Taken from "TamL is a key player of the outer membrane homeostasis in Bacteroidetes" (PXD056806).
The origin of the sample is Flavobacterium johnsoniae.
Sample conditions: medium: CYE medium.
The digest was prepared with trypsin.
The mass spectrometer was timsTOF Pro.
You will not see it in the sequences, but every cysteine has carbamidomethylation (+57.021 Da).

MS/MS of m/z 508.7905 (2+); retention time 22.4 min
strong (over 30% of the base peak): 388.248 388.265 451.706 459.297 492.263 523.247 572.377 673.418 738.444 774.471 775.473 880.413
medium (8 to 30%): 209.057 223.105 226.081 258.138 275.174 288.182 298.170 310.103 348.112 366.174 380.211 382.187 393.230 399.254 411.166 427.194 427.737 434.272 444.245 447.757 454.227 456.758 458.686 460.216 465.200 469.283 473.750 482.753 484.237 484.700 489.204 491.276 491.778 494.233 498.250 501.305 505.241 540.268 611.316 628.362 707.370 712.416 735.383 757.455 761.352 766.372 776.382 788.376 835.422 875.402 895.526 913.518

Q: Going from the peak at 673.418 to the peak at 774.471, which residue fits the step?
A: The residue mass of threonine (T) is 101.048, which matches the gap of 101.053.

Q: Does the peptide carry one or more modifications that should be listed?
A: Modifications to report: none.

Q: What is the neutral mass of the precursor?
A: Multiplying (m/z − 1.00728) by 2 gives a neutral mass of 1015.566 Da.

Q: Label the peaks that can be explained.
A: 275.174 = y2 +QK | 388.248 = y3 +L | 459.297 = y4 +A | 572.377 = y5 +L | 673.418 = y6 +T | 774.471 = y7 +T | 757.455 = y7-NH3 | 226.081 = b2-NH3 | 427.194 = b4-H2O | 540.268 = b5-H2O | 611.316 = b6-H2O | 444.245 = int(QTTL)

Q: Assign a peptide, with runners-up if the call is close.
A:
1. NQTTLALQK (very strong, 99%)

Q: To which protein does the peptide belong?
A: Uncharacterized conserved protein (SAMN05444388_11022, A0A1M5SJA8), residues 261 to 269.

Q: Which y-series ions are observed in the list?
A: y2, y3, y4, y5, y6 and y7.